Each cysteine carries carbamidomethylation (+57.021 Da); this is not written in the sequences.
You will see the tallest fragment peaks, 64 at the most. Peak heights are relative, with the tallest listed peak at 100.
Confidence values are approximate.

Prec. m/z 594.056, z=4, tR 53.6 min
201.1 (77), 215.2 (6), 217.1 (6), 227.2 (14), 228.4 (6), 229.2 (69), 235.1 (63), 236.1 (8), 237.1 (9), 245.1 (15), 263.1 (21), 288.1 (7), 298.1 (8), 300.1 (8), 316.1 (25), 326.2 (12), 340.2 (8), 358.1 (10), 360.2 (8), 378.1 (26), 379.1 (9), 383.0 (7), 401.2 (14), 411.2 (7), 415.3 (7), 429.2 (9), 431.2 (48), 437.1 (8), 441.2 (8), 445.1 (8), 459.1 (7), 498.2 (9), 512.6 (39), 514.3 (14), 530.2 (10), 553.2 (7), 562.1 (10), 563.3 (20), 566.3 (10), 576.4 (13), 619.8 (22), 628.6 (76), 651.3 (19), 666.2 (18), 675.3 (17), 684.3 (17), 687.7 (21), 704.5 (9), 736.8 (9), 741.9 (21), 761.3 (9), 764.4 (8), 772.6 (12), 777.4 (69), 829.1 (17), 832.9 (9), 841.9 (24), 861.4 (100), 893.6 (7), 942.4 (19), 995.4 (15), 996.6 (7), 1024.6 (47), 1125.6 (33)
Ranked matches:
1. DFDLPELAVHLQPHGAVMIDR (99%)
Formula: C106H165N29O31S | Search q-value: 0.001 | Species: Bacillus subtilis | Precursor neutral mass: 2372.195 Da
Matched peaks: 235.1 [a2]; 245.1 [b2-H2O]; 263.1 [b2]; 360.2 [b3-H2O]; 378.1 [b3]; 379.1 [b3 isotope]; 628.6 [y17 3+]; 666.2 [y18 3+]; 687.7 [y12 2+]; 704.5 [y6 or y19 3+]; 736.8 [y13 2+]; 761.3 [y7]; 772.6 [y14 2+]; 829.1 [y15 2+]; 893.6 [y16 2+]; 942.4 [y17 2+]; 995.4 [y9]

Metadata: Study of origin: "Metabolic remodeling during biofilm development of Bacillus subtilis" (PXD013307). This sample is of Bacillus subtilis subsp. subtilis NCIB 3610 = ATCC 6051 = DSM 10 origin. Sample details: strain: NCIB 3610; material: pellicle biofilm cells; time: 28 h. Digestion was done with trypsin. Fragmentation | HCD. The fragment scans are low resolution (about ±0.5 m/z).